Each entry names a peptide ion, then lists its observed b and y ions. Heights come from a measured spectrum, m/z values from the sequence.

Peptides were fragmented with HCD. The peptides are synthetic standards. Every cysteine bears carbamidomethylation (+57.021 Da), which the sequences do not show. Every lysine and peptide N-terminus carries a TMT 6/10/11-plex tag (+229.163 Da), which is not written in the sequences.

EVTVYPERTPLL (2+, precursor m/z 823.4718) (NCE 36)
<peaks>
821.461; 1000 <b(5)>
359.213; 980 <b(1)>
658.397; 940 <b(4)>
559.329; 530 <b(3)>
458.281; 480 <b(2)>
1287.731; 410 <y(11)>
602.332; 380 <b(8)^2>
1188.662; 370 <y(10)>
342.239; 330 <y(3)>
599.388; 330 <y(5)>
988.546; 330 <y(8)>
825.483; 310 <y(7)>
757.924; 270 <b(11)^2>
1087.615; 190 <y(9)>
1047.556; 180 <b(7)>
245.186; 140 <y(2)>
652.856; 120 <b(9)^2>
701.382; 110 <b(10)^2>
</peaks>

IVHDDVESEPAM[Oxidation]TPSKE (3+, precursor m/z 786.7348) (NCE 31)
<peaks>
689.403; 1000 <y(4)>
405.221; 520 <b(5)^2>
519.277; 350 <b(7)^2>
553.292; 330 <y(8)^2>
790.451; 330 <y(5)>
454.756; 230 <b(6)^2>
1253.621; 210 <b(9)>
562.793; 170 <b(8)^2>
1105.576; 150 <y(8)>
809.435; 140 <b(5)>
627.314; 130 <b(9)^2>
1037.547; 130 <b(7)>
592.350; 120 <y(3)>
675.841; 110 <b(10)^2>
345.205; 100 <y(4)^2>
442.323; 100 <b(2)>
694.409; 90 <b(4)>
908.504; 90 <b(6)>
579.382; 80 <b(3)>
711.359; 80 <b(11)^2>
937.486; 70 <y(6)>
343.254; 60 <b(1)>
1008.523; 60 <y(7)>
347.708; 50 <b(4)^2>
1124.578; 50 <b(8)>
290.194; 40 <b(3)^2>
505.318; 40 <y(2)>
395.729; 30 <y(5)^2>
1421.711; 20 <b(11)>
</peaks>

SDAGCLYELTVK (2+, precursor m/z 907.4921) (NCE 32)
<peaks>
376.276; 1000 <y(1)>
432.229; 850 <b(2)>
1125.508; 680 <b(8)>
576.392; 540 <y(3)>
833.402; 460 <b(6)>
689.476; 450 <y(4)>
720.318; 430 <b(5)>
475.344; 400 <y(2)>
1382.755; 400 <y(10)>
1238.592; 380 <b(9)>
996.466; 360 <b(7)>
981.582; 340 <y(6)>
818.518; 330 <y(5)>
1339.640; 280 <b(10)>
503.266; 220 <b(3)>
1311.718; 210 <y(9)>
1094.666; 190 <y(7)>
1438.708; 180 <b(11)>
317.202; 160 <b(1)>
560.288; 160 <b(4)>
1497.782; 100 <y(11)>
1254.697; 80 <y(8)>
</peaks>

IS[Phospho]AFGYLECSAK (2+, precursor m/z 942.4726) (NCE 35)
<peaks>
343.254; 1000 <b(1)>
376.276; 960 <y(1)>
694.376; 640 <y(4)>
1156.587; 480 <y(8)>
823.418; 470 <y(5)>
447.313; 440 <y(2)>
534.345; 430 <y(3)>
936.502; 400 <y(6)>
1303.655; 290 <y(9)>
1374.693; 250 <y(10)>
1099.566; 200 <y(7)>
510.253; 190 <b(2)>
728.358; 170 <b(4)>
948.443; 100 <b(6)>
581.290; 90 <b(3)>
785.380; 80 <b(5)>
1061.527; 50 <b(7)>
1190.570; 40 <b(8)>
</peaks>

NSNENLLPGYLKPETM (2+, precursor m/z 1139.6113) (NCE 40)
<peaks>
788.374; 1000 <b(5)>
901.458; 590 <b(6)>
674.331; 400 <b(4)>
344.213; 330 <b(1)>
1014.542; 310 <b(7)>
545.288; 230 <b(3)>
431.245; 220 <b(2)>
834.459; 150 <y(5)>
1264.681; 70 <y(9)>
477.201; 50 <y(4)>
251.106; 40 <y(2)>
150.058; 20 <y(1)>
947.543; 20 <y(6)>
1110.607; 20 <y(7)>
1168.616; 20 <b(9)>
1331.679; 20 <b(10)>
1377.765; 10 <y(10)>
</peaks>

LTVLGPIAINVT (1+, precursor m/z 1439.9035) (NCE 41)
<peaks>
444.302; 1000 <b(2)>
543.370; 640 <b(3)>
343.254; 450 <b(1)>
713.476; 390 <b(5)>
656.454; 330 <b(4)>
923.613; 90 <b(7)>
994.650; 50 <b(8)>
810.529; 40 <b(6)>
</peaks>

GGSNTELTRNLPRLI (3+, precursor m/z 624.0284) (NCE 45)
<peaks>
545.288; 1000 <b(4)>
775.378; 700 <b(6)>
498.340; 680 <y(4)>
646.336; 610 <b(5)>
630.331; 550 <b(10)^2>
431.245; 450 <b(3)>
573.309; 400 <b(9)^2>
725.467; 340 <y(6)>
611.424; 250 <y(5)>
344.213; 220 <b(2)>
548.353; 180 <y(9)^2>
686.873; 180 <b(11)^2>
287.192; 170 <b(1)>
735.399; 170 <b(12)^2>
491.811; 130 <y(8)^2>
132.102; 120 <y(1)>
888.462; 120 <b(7)>
245.186; 110 <y(2)>
792.447; 100 <y(14)^2>
401.287; 90 <y(3)>
</peaks>

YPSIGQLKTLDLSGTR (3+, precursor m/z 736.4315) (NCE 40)
<peaks>
533.304; 1000 <y(5)>
393.234; 730 <b(1)>
908.031; 690 <y(15)^2>
175.119; 530 <y(1)>
837.995; 290 <b(11)^2>
577.318; 220 <b(3)>
862.463; 160 <y(8)>
759.446; 140 <y(12)^2>
875.482; 140 <b(6)>
648.331; 120 <y(6)>
673.416; 120 <b(8)^2>
690.402; 120 <b(4)>
420.220; 100 <y(4)>
747.424; 100 <b(5)>
761.415; 100 <y(7)>
859.504; 90 <y(14)^2>
1517.885; 90 <y(12)>
1017.088; 80 <b(15)^2>
815.988; 70 <y(13)^2>
1219.721; 70 <y(9)>
610.364; 60 <y(9)^2>
666.906; 60 <y(10)^2>
723.940; 60 <b(9)^2>
333.188; 50 <y(3)>
988.567; 50 <b(7)>
1332.805; 50 <y(10)>
780.482; 40 <b(10)^2>
730.935; 30 <y(11)^2>
894.537; 30 <b(12)^2>
966.564; 30 <b(14)^2>
276.167; 20 <y(2)>
938.053; 20 <b(13)^2>
</peaks>

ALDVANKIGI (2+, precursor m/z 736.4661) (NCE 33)
<peaks>
529.318; 1000 <b(3)>
585.866; 930 <b(7)^2>
642.408; 870 <b(8)^2>
301.207; 590 <b(1)>
943.614; 440 <y(7)>
670.919; 400 <b(9)^2>
586.366; 360 <y(9)^2>
628.387; 350 <b(4)>
414.291; 250 <b(2)>
844.545; 230 <y(6)>
1058.641; 200 <y(8)>
773.508; 190 <y(5)>
699.424; 160 <b(5)>
1171.725; 150 <y(9)>
659.465; 110 <y(4)>
813.467; 80 <b(6)>
302.207; 70 <y(3)>
</peaks>

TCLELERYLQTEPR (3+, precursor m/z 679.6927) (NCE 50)
<peaks>
272.172; 1000 <y(2)>
175.119; 810 <y(1)>
491.249; 440 <b(2)>
733.375; 400 <b(4)>
604.333; 190 <b(3)>
331.218; 170 <b(1)>
846.459; 90 <b(5)>
975.502; 80 <b(6)>
566.305; 60 <b(7)^2>
502.262; 50 <y(4)>
630.321; 50 <y(5)>
743.405; 50 <y(6)>
906.468; 50 <y(7)>
647.837; 10 <b(8)^2>
704.379; 10 <b(9)^2>
</peaks>

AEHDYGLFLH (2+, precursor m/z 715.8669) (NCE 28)
<peaks>
156.077; 1000 <y(1)>
508.256; 710 <b(7)^2>
1162.573; 630 <b(8)>
1275.657; 620 <b(9)>
451.714; 590 <b(6)^2>
1015.505; 430 <b(7)>
581.790; 410 <b(8)^2>
682.336; 360 <b(4)>
269.161; 280 <y(2)>
902.421; 210 <b(6)>
749.398; 140 <y(6)>
416.229; 110 <y(3)>
845.399; 100 <b(5)>
638.332; 80 <b(9)^2>
423.203; 70 <b(5)^2>
430.250; 70 <b(2)>
567.309; 70 <b(3)>
301.207; 30 <b(1)>
586.335; 30 <y(5)>
1001.484; 30 <y(8)>
529.313; 20 <y(4)>
864.425; 20 <y(7)>
1130.526; 10 <y(9)>
</peaks>

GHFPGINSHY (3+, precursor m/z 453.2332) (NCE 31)
<peaks>
424.251; 1000 <b(2)>
571.319; 340 <b(3)>
787.373; 260 <y(7)>
690.321; 240 <y(6)>
394.190; 200 <y(7)^2>
212.629; 110 <b(2)^2>
319.140; 110 <y(2)>
287.192; 90 <b(1)>
520.215; 80 <y(4)>
182.081; 70 <y(1)>
363.200; 70 <b(5)^2>
406.172; 60 <y(3)>
633.299; 60 <y(5)>
476.764; 40 <b(7)^2>
725.393; 30 <b(5)>
286.163; 20 <b(3)^2>
419.742; 20 <b(6)^2>
</peaks>